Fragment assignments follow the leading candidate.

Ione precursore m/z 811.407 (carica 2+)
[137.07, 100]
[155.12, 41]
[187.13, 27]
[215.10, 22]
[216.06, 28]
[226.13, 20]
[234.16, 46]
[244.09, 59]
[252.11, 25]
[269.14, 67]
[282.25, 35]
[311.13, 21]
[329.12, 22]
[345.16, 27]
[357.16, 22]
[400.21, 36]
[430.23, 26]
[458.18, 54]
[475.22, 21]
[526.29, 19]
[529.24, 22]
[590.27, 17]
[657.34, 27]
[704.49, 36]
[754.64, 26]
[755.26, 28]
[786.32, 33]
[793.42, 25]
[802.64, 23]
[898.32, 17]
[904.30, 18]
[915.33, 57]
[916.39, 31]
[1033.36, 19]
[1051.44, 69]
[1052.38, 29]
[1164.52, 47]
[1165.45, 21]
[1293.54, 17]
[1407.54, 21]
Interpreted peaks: 137.07 y1-H2O, 155.12 y1, 187.13 a2, 215.10 b2, 252.11 y2-NH3, 269.14 y2, 311.13 b3-H2O, 329.12 b3, 400.21 y3, 430.23 a4, 458.18 b4, 526.29 y8++, 529.24 y4, 657.34 y5, 704.49 y11++, 786.32 y6, 802.64 p-H2O++, 898.32 y7-NH3, 915.33 y7, 916.39 y7 isotope, 1051.44 y8, 1052.38 y8 isotope, 1164.52 y9, 1165.45 y9 isotope, 1293.54 y10, 1407.54 y11
Candidate sequences:
- LTNELK(+8)EEQEMNK(+8) (99%)
Formula: C54[13C]12H112N14[15N]4O26S
Theoretical neutral mass: 1620.8000 Da
Intensity explained: 70%
Protein: BRCA1-associated protein (BRAP, Q7Z569)
Protein positions: 483-495
Species: Homo sapiens
Precursor neutral mass: 1620.799 Da
Order not fixed by the main ion series: L1-T2

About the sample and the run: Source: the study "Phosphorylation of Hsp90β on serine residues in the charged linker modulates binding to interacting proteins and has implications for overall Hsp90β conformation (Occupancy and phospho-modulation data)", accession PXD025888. The origin of the sample is Homo sapiens. Tandem mass spectra were obtained on Orbitrap Fusion. Fragments were measured at unit resolution, so match them within 0.5 m/z.